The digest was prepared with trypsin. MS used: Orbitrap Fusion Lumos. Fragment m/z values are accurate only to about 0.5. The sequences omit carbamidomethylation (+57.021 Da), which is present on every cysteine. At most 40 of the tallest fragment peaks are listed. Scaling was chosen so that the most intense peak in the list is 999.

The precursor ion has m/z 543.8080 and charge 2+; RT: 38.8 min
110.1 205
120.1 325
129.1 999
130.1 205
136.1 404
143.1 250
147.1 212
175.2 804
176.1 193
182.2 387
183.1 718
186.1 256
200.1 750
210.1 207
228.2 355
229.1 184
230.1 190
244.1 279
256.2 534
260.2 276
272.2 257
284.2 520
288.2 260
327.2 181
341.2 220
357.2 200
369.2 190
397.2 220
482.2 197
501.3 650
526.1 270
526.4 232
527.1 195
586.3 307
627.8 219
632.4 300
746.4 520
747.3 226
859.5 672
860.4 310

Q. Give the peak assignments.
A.
y1 +R 175.2
y4 +PTK 501.3
y5 +M 632.4
y6 +N 746.4
y7 +L 859.5
b2 +QV 228.2
b3 +L 341.2
b5 +NM 586.3
b2-H2O 210.1
a2 200.1
y6 iso1 747.3
y7 iso1 860.4

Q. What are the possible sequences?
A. QVLNMPTKR
Confidence in the match: confident, 99%

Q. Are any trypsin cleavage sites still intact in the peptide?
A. The sequence shows 1: after K8.

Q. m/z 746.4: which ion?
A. Assignment for m/z 746.4: y6, i.e. the last 6 residues (NMPTKR), charge 1+.